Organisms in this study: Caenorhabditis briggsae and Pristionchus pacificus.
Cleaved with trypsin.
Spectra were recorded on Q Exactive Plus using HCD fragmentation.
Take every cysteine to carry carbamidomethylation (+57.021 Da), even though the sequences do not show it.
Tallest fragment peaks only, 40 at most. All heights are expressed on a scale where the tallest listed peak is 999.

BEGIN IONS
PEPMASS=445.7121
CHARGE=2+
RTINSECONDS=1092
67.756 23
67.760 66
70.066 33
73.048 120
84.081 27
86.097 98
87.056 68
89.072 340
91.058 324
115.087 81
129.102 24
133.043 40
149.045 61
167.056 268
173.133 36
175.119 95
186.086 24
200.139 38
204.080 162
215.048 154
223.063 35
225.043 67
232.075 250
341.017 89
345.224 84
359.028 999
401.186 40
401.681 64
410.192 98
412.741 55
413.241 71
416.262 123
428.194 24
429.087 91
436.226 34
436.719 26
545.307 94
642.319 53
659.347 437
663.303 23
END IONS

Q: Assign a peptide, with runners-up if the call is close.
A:
* ACNEAGIR | 95%

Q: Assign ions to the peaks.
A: immonium L/I 86.097; immonium N 87.056; immonium C(cam) 133.043; y1 175.119; a2 204.080; b2 232.075; y3 345.224; y7-H2O++ 401.186; y7-NH3++ 401.681; y7++ 410.192; y4 416.262; y5 545.307; y6-NH3 642.319; y6 659.347

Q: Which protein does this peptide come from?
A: Calcium-transporting ATPase (WBGene00275943, A0A2A6BBJ4, Pristionchus pacificus), residues 613 to 620; it is shared, with other genes numbering 3.

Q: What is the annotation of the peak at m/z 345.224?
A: For m/z 345.224, the assignment is y3: the last 3 residues (GIR), charge 1+.